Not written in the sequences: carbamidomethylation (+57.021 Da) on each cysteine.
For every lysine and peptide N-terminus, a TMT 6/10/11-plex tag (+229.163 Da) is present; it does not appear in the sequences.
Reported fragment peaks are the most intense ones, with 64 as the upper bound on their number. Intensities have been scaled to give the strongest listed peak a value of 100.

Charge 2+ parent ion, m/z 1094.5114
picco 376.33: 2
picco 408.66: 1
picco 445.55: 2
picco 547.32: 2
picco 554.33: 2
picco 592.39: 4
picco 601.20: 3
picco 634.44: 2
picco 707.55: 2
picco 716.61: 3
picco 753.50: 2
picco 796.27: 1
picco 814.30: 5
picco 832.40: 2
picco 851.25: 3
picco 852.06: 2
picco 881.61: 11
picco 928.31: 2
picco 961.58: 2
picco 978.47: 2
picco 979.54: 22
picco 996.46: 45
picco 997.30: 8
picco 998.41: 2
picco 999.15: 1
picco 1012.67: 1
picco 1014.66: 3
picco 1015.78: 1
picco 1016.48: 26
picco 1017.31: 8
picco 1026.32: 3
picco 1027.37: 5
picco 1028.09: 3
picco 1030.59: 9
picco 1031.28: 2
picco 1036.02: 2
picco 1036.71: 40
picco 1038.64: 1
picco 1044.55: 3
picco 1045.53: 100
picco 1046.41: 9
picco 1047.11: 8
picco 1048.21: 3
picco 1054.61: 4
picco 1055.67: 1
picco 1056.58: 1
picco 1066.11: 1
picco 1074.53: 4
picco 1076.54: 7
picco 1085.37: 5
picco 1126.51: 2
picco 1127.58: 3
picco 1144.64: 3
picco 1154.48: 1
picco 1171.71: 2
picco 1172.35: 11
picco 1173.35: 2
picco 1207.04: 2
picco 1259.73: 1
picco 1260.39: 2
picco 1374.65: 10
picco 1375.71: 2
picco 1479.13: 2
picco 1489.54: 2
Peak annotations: {"y(4)": 547.32, "y(5) +S": 634.44, "y(7) +PT": 832.40, "y(9) +PS": 1016.48, "y(10) +Q": 1144.64, "y(12) +TE": 1374.65, "b(5)": 814.30, "b(8) +TEQ": 1172.35, "y(10)-NH3": 1127.58, "b(4)-H3PO4": 601.20, "b(5)-H2O": 796.27, "b(7)-H2O": 1026.32, "b(7)-NH3": 1027.37, "b(8)-H3PO4": 1074.53, "precursor-H3PO4²⁺": 1045.53, "precursor-H2O²⁺": 1085.37, "y(9) 13C": 1017.31, "b(8) 13C": 1173.35, "y(12) 13C": 1375.71}
Best hit: SQS[Phospho]SDTEQPSPTSGGGK (prob. 0.55) / SQSS[Phospho]DTEQPSPTSGGGK (prob. 0.25) / S[Phospho]QSSDTEQPSPTSGGGK (prob. 0.20)
Protein: Eukaryotic translation initiation factor 4B (Eif4b, Q8BGD9)
Organism: Mus musculus

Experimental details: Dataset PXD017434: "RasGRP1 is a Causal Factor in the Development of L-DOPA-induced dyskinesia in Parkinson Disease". The sample derives from Mus musculus. Enzymatic digestion was performed using trypsin. For these measurements the instrument was Orbitrap Fusion and fragmentation was done by CID. The fragment scans are low resolution (about ±0.5 m/z).